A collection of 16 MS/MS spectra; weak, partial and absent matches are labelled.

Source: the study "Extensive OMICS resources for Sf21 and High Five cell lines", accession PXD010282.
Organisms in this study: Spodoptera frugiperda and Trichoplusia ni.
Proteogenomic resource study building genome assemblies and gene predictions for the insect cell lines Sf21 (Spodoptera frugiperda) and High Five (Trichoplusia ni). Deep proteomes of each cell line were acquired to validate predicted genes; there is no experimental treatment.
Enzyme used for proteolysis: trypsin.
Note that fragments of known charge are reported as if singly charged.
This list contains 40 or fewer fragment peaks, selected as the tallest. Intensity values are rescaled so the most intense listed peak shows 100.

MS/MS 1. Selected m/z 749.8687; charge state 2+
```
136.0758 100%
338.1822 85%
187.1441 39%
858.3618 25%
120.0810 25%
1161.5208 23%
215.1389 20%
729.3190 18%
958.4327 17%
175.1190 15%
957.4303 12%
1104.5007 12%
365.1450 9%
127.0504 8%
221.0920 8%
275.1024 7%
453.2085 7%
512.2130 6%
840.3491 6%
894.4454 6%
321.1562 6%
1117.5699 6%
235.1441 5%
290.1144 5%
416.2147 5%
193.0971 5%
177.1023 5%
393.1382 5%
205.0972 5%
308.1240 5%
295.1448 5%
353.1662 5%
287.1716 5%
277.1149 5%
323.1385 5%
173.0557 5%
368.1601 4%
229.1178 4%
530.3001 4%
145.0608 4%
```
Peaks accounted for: F immonium 120.0810, Y immonium 136.0758, y1 175.1190, a2 235.1441, y7 894.4454
Shortlist:
* VYDQVIEWFGSR [toss-up, 60%]
* GFC[Carbamidomethyl]PC[Carbamidomethyl]RRPHRR [long shot, 5%]
The evidence is split between these peptides.
Observed mass: 1497.723 Da

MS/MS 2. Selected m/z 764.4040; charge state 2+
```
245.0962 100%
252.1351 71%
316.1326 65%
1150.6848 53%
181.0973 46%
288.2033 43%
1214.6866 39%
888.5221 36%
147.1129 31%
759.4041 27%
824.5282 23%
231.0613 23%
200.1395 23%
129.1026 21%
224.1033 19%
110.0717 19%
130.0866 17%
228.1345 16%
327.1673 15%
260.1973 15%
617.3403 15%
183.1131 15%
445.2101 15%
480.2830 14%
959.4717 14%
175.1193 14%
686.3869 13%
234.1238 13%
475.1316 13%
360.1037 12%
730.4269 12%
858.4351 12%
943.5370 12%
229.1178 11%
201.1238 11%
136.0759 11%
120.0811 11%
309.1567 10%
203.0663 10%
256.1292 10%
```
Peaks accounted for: y1 175.1193, a2 200.1395, b2 228.1345, y2 288.2033, y6 686.3869, y8 858.4351, y9 959.4717
Shortlist:
* QVVELTGDVSPDIR [very likely, 90%]
Bond coverage: 6 of 13 | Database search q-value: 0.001 | Observed mass: 1526.793 Da

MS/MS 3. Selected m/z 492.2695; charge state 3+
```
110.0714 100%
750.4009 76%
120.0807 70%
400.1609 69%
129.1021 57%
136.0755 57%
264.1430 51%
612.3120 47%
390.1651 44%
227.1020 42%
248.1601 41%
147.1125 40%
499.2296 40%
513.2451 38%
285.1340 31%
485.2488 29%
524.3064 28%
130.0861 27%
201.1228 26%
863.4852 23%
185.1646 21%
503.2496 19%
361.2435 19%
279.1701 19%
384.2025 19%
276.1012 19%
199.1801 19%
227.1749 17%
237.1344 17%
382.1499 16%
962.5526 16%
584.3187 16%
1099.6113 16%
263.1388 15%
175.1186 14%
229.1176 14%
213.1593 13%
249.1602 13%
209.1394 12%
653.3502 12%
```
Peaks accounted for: H immonium 110.0714, F immonium 120.0807, y1-H2O 129.1021, y1-NH3 130.0861, Y immonium 136.0755, y1 147.1125, VL-CO internal 185.1646, a2 201.1228, HV-CO internal 209.1394, VL internal 213.1593, PE internal 227.1020, b2 229.1176, HV internal 237.1344, y2 248.1601, FH internal 285.1340, y3 361.2435, FHV internal 384.2025, PEY internal 390.1651, DFH internal 400.1609, a4 485.2488, DFHV internal 499.2296, LPEY internal 503.2496, b4 513.2451, y4 524.3064, a5 584.3187, b5 612.3120, y5 653.3502, y6 750.4009, y7 863.4852, y8 962.5526, y9 1099.6113
Shortlist:
* IDFHVLPEYLTK [near certain, 99%]
Bond coverage: 10 of 11 | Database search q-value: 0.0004 | Taxon: Spodoptera frugiperda | Observed mass: 1473.787 Da

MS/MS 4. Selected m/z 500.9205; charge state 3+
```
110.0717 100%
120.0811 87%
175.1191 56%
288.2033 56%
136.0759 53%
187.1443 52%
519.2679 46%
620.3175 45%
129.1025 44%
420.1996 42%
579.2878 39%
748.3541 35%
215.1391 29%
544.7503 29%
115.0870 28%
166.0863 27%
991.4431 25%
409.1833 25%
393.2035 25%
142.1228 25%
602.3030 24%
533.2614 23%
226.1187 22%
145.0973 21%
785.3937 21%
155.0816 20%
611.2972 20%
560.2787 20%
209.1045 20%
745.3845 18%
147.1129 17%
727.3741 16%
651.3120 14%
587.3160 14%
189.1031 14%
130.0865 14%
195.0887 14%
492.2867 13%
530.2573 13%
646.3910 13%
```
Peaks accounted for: H immonium 110.0717, y1 175.1191, b2 209.1045, b4 409.1833, b6 579.2878, y5-CH4SO 587.3160, y11-H2O²⁺ 602.3030, y5 651.3120, y7-CH4SO 745.3845
Shortlist:
* HAAEIGLGTSLM[Oxidation]ER [very likely, 90%]
Bond coverage: 5 of 13 | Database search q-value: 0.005 | Observed mass: 1499.740 Da

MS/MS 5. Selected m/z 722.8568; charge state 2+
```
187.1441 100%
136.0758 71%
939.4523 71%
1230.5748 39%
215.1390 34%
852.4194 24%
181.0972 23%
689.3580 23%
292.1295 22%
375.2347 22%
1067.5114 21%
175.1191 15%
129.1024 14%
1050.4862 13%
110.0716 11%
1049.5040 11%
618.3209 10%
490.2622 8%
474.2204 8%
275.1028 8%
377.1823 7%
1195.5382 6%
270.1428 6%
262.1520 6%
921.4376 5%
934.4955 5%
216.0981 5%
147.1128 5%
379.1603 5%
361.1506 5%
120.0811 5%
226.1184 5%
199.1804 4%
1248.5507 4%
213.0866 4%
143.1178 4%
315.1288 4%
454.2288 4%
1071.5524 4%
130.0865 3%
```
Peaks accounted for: Y immonium 136.0758, y1 175.1191, a2 187.1441, b2 215.1390, QS internal 216.0981, y2 262.1520, YQ internal 292.1295, AQD internal 315.1288, YQS-H2O internal 361.1506, y3 375.2347, YQS internal 379.1603, y4 490.2622, y5 618.3209, y6 689.3580, y7 852.4194, y8-H2O 921.4376, y8 939.4523, y9-H2O 1049.5040, y9-NH3 1050.4862, y9 1067.5114, y10 1230.5748
Shortlist:
* TIYQSYAQDLSR [near certain, 99%]
Bond coverage: 10 of 11 | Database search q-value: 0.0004 | Observed mass: 1443.699 Da

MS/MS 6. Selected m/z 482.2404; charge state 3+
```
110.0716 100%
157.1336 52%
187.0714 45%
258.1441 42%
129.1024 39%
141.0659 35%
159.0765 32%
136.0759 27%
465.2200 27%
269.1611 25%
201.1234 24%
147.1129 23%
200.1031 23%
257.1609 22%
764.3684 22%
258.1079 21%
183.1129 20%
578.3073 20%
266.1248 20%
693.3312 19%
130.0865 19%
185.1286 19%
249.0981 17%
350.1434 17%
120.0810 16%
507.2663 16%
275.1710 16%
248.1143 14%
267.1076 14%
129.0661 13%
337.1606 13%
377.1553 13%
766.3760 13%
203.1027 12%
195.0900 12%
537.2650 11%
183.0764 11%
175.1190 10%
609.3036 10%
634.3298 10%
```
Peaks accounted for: H immonium 110.0716, F immonium 120.0810, y1-H2O 129.1024, y1-NH3 130.0865, y1 147.1129, a2 157.1336, b2 185.1286, y2-H2O 257.1609, y2-NH3 258.1441, y2 275.1710, y4 537.2650, y6 766.3760
Shortlist:
* LADLEHTQFDQK [very likely, 90%]
Bond coverage: 5 of 11 | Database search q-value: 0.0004 | Observed mass: 1443.699 Da

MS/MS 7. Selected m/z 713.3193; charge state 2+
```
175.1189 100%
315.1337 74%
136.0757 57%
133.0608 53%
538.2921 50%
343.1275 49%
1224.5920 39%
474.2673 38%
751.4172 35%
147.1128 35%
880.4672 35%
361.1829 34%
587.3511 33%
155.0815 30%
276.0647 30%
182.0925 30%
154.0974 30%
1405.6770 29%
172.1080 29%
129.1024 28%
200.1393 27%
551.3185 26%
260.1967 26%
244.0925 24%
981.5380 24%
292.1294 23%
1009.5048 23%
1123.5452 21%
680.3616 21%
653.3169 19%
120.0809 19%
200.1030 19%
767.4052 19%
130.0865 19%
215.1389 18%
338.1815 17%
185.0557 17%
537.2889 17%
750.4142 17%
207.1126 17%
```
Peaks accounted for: y1-H2O 129.1024, y1-NH3 130.0865, Y immonium 136.0757, y1 147.1128, y2 260.1967, b2 276.0647, y4 551.3185, y5 680.3616
Shortlist:
* DC[Carbamidomethyl]DNQLEYQIK [near certain, 99%]
Bond coverage: 5 of 10 | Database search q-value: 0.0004 | Observed mass: 1424.624 Da

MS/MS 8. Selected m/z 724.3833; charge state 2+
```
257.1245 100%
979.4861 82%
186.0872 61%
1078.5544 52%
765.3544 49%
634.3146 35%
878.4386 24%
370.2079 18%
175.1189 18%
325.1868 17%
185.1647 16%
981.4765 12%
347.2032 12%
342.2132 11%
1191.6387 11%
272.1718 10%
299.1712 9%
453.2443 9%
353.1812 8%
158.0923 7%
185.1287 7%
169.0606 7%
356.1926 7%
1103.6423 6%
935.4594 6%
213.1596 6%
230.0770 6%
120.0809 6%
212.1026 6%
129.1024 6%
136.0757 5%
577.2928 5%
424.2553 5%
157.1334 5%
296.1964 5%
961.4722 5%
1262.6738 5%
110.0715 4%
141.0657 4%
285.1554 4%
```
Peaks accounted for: AL-CO internal 157.1334, a2 158.0923, b2-NH3 169.0606, y1 175.1189, AL internal 185.1287, LV-CO internal 185.1647, b2 186.0872, LV internal 213.1596, b3 257.1245, NAL internal 299.1712, a4 342.2132, y3 347.2032, b4-NH3 353.1812, b4 370.2079, y5 577.2928, y6 634.3146, y7 765.3544, y8 878.4386, y9-H2O 961.4722, y9 979.4861, y10 1078.5544, y11 1191.6387, y12 1262.6738
Shortlist:
* ANALVTIMGTEATR [near certain, 99%]
Bond coverage: 10 of 13 | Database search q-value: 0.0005 | Taxon: Spodoptera frugiperda | Observed mass: 1446.752 Da

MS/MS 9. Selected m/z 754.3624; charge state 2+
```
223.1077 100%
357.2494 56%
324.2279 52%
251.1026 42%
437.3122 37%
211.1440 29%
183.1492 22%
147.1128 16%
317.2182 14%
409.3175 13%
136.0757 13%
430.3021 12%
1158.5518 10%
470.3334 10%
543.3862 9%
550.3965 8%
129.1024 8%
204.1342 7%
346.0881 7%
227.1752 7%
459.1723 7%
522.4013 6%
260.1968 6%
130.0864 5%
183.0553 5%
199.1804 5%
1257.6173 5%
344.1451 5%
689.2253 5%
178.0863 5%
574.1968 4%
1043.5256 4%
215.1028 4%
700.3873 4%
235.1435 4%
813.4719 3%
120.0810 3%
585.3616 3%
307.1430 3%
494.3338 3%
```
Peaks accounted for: y1-H2O 129.1024, y1-NH3 130.0864, Y immonium 136.0757, y1 147.1128, IP-CO internal 183.1492, IP internal 211.1440, VD internal 215.1028, a2 223.1077, b2 251.1026, y2 260.1968, IPL internal 324.2279, DDL internal 344.1451, DDD internal 346.0881, y3 357.2494, DDDL internal 459.1723, y4 470.3334, y5 585.3616, y6 700.3873, y7 813.4719, y9 1043.5256, y10 1158.5518, y11 1257.6173
Shortlist:
* SYVDDDLDDIPLK [near certain, 99%]
Bond coverage: 10 of 12 | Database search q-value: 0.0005 | Observed mass: 1506.710 Da

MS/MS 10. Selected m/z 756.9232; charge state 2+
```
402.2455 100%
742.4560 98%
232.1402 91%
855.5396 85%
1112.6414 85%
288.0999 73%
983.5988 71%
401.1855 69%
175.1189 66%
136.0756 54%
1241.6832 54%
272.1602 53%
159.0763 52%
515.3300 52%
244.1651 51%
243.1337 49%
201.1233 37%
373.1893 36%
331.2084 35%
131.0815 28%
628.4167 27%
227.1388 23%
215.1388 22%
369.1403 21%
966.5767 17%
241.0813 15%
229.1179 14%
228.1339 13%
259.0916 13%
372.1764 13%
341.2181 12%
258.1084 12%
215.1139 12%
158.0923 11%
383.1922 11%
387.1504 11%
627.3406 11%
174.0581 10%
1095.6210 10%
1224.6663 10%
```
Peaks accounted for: a2 131.0815, y1-NH3 158.0923, b2 159.0763, y1 175.1189, y2-NH3 215.1139, LE-CO internal 215.1388, LN internal 228.1339, y2 232.1402, EE-H2O internal 241.0813, LE internal 243.1337, a3 244.1651, EQ internal 258.1084, EE internal 259.0916, b3 272.1602, y3 331.2084, LNL internal 341.2181, EEQ-H2O internal 369.1403, LEE internal 372.1764, b4-H2O 383.1922, EEQ internal 387.1504, y4 402.2455, y5 515.3300, y6 628.4167, y7 742.4560, y8 855.5396, y9-NH3 966.5767, y9 983.5988, y10-NH3 1095.6210, y10 1112.6414, y11-NH3 1224.6663, y11 1241.6832
Shortlist:
* SALEEQLNLIAVGR [near certain, 99%]
Bond coverage: 12 of 13 | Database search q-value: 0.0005 | Observed mass: 1511.832 Da

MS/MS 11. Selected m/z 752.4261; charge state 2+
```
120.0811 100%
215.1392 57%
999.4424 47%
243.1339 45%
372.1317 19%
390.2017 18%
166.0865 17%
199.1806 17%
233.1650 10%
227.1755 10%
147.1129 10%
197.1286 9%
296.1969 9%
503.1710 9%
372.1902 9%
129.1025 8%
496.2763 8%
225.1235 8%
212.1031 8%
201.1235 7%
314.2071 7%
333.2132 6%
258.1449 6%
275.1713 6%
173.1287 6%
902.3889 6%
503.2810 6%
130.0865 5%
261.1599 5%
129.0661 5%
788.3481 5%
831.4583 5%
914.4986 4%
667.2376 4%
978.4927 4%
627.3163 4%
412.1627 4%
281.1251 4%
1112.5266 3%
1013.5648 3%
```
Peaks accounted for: y1-H2O 129.1025, y1-NH3 130.0865, y1 147.1129, a2 199.1806, b2 227.1755, y2-NH3 258.1449, y2 275.1713, b3-H2O 296.1969, b3 314.2071, y3-H2O 372.1902, y3 390.2017, y4 503.2810, y7 831.4583, y8-CH4SO 914.4986, y8 978.4927, y9-CH4SO 1013.5648
Shortlist:
* LLSLVM[Oxidation]SQILDQK [near certain, 99%]
Bond coverage: 8 of 12 | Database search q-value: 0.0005 | Observed mass: 1502.838 Da

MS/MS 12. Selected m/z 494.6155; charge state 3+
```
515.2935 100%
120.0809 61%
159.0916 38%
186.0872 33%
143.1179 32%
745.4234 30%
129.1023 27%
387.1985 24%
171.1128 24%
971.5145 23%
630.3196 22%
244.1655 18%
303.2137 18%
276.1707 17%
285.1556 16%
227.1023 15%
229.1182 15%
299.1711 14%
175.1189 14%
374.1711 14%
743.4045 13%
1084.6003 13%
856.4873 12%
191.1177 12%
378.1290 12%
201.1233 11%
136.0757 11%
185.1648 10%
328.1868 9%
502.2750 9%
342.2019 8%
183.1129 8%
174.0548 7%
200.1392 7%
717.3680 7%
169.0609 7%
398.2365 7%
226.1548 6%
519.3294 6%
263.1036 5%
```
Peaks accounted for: y1-H2O 129.1023, a2 143.1179, b2 171.1128, GQV internal 285.1556, b3 299.1711, y2 303.2137, VID internal 328.1868, IDL internal 342.2019, b4 398.2365, y4 515.2935, y5 630.3196, y6 743.4045, y7 856.4873, y8 971.5145, y9 1084.6003
Shortlist:
* LGQVIDLIDPDRK [near certain, 99%]
Bond coverage: 9 of 12 | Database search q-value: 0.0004 | Observed mass: 1480.825 Da

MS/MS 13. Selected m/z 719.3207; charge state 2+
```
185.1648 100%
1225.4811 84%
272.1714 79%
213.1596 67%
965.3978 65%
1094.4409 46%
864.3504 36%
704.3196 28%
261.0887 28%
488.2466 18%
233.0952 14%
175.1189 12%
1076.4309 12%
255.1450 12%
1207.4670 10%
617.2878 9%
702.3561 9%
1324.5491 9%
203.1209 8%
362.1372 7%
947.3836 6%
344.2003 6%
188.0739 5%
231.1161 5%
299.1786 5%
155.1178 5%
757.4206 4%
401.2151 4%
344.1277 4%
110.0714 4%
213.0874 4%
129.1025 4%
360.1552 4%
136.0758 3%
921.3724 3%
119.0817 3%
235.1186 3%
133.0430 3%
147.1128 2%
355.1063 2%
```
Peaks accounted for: C(cam) immonium 133.0430, y1 175.1189, a2 185.1648, VM-CO internal 203.1209, b2 213.1596, VM internal 231.1161, ME-CO internal 233.0952, y2-NH3 255.1450, ME internal 261.0887, y2 272.1714, MET-H2O internal 344.1277, b3 344.2003, MET internal 362.1372, y3 401.2151, y4 488.2466, y5 617.2878, y6 704.3196, y7 864.3504, y8-H2O 947.3836, y8 965.3978, y9-H2O 1076.4309, y9 1094.4409, y10-H2O 1207.4670, y10 1225.4811, y11 1324.5491
Shortlist:
* IVMETC[Carbamidomethyl]SESEPR [near certain, 99%]
Bond coverage: 11 of 11 | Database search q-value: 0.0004 | Observed mass: 1436.627 Da

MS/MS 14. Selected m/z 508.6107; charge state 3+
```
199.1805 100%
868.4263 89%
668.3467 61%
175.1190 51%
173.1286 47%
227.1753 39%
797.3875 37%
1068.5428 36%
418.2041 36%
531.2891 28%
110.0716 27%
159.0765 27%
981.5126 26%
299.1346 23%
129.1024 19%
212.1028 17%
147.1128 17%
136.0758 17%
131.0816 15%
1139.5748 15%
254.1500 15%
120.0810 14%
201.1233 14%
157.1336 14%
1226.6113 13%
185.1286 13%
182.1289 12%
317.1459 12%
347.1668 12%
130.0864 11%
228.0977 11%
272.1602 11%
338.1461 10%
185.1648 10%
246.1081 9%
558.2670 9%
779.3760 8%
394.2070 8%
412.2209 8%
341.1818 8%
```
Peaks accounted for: H immonium 110.0716, AS-CO internal 131.0816, LA-CO internal 157.1336, AS internal 159.0765, SI-CO internal 173.1286, y1 175.1190, LA internal 185.1286, a2 199.1805, SI internal 201.1233, b2 227.1753, SAS-H2O internal 228.0977, SAS internal 246.1081, LAS-H2O internal 254.1500, LAS internal 272.1602, ASAS internal 317.1459, AEH internal 338.1461, y3 347.1668, y4 418.2041, y5 531.2891, y6 668.3467, y7-H2O 779.3760, y7 797.3875, y8 868.4263, y9 981.5126, y10 1068.5428, y11 1139.5748, y12 1226.6113
Shortlist:
* ILASASIAEHIAGDR [near certain, 99%]
Bond coverage: 12 of 14 | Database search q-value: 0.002 | Observed mass: 1522.810 Da

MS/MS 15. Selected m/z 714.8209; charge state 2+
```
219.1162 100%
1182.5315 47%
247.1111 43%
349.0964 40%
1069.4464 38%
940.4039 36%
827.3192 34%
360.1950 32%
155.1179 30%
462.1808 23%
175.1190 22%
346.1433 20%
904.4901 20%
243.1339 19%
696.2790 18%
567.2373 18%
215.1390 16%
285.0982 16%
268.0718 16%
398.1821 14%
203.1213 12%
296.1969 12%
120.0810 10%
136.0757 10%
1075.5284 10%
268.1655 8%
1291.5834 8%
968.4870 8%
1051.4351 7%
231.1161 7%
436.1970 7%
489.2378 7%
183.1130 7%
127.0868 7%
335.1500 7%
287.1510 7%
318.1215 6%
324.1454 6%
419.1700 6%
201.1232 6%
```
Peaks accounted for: y1 175.1190, b2-CH4SO 183.1130, LE-CO internal 215.1390, a2 219.1162, LE internal 243.1339, b2 247.1111, b3-CH4SO 296.1969, y2-NH3 318.1215, y2 335.1500, b3 360.1950, y3-NH3 419.1700, y3 436.1970, b4 489.2378, y4 567.2373, y5 696.2790, y6 827.3192, y7 940.4039, y8-H2O 1051.4351, y8 1069.4464, y9 1182.5315
Shortlist:
* M[Oxidation]VLELMEMTC[Carbamidomethyl]R [near certain, 99%]
Bond coverage: 9 of 10 | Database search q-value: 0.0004 | Observed mass: 1427.627 Da

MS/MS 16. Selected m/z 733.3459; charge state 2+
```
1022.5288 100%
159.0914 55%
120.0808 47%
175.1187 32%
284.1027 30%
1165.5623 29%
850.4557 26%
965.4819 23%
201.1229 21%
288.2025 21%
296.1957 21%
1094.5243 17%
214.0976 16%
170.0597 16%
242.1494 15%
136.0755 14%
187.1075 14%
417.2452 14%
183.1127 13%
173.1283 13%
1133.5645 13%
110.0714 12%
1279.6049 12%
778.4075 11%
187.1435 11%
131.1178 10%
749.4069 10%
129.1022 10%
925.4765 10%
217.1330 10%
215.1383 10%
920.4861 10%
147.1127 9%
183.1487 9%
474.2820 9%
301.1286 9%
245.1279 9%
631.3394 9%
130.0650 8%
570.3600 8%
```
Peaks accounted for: F immonium 120.0808, W immonium 159.0914, y1 175.1187, b2-NH3 284.1027, y2 288.2025, b2 301.1286, y3 474.2820, y5 749.4069, y6 850.4557, y7 965.4819, y8 1094.5243, y9 1165.5623, y10 1279.6049
Shortlist:
* WNAEDTFQWLR [near certain, 99%]
Bond coverage: 9 of 10 | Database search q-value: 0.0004 | Observed mass: 1464.677 Da